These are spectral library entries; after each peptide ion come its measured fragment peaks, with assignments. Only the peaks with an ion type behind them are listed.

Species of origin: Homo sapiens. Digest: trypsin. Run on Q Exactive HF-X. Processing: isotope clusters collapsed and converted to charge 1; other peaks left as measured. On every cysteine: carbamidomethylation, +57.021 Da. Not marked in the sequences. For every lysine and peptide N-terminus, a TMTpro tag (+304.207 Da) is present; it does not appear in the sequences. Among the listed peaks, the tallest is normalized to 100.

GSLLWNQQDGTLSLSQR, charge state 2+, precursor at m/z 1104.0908
861.477 = 100 "y_8"
175.119 = 53 "y_1"
2207.175 = 52 "prec"
675.437 = 43 "b_4"
562.353 = 36 "b_3"
1532.747 = 28 "y_13"
1346.673 = 27 "y_12"
449.268 = 21 "b_2"
1645.831 = 14 "y_14"
534.359 = 11 "a_3"
305.214 = 10 "tag ion"
362.236 = 10 "b_1"
590.326 = 9 "y_5"
976.505 = 9 "y_9"
975.560 = 9 "b_6"
1232.621 = 8 "y_11"
500.284 = 8 "int(SLLW)"
390.210 = 7 "y_3"
158.093 = 7 "y_1-NH3"
703.412 = 6 "y_6"
1329.643 = 6 "y_12-NH3"
503.294 = 6 "y_4"
373.183 = 5 "y_3-NH3"
1215.598 = 5 "y_11-NH3"
843.467 = 5 "y_8-H2O"
421.274 = 5 "a_2"
544.342 = 4 "b_3-H2O"
1758.914 = 4 "y_15"
286.151 = 4 "y_2-NH3"
1845.942 = 4 "y_16"
303.177 = 4 "y_2"
216.098 = 3 "int(SQ)"
Probability: 0.99

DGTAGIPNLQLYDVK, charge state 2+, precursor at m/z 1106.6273
819.454 = 100 "b_6"
706.370 = 97 "b_5"
451.320 = 51 "y_1"
791.459 = 46 "a_6"
550.389 = 42 "y_2"
1393.803 = 41 "y_9"
420.242 = 30 "b_1"
665.417 = 23 "y_3"
828.480 = 22 "y_4"
649.349 = 20 "b_4"
941.565 = 19 "y_5"
453.246 = 16 "int(PNLQ)"
305.214 = 15 "tag ion"
578.312 = 15 "b_3"
212.103 = 15 "int(PN)"
1030.550 = 11 "b_8"
1143.635 = 10 "b_9"
1271.693 = 9 "b_10"
325.187 = 9 "int(IPN)"
566.330 = 9 "int(PNLQL)"
477.264 = 6 "b_2"
550.318 = 6 "a_3"
801.442 = 6 "b_6-H2O"
621.353 = 5 "a_4"
1182.703 = 5 "y_7"
1069.625 = 4 "y_6"
1376.776 = 4 "y_9-NH3"
729.393 = 4 "int(PNLQLY)"
1052.605 = 4 "y_6-NH3"
242.150 = 4 "int(LQ)"
1662.865 = 4 "b_13"
1384.775 = 3 "b_11"
688.359 = 3 "b_5-H2O"
1115.639 = 3 "a_9"
Probability: 0.99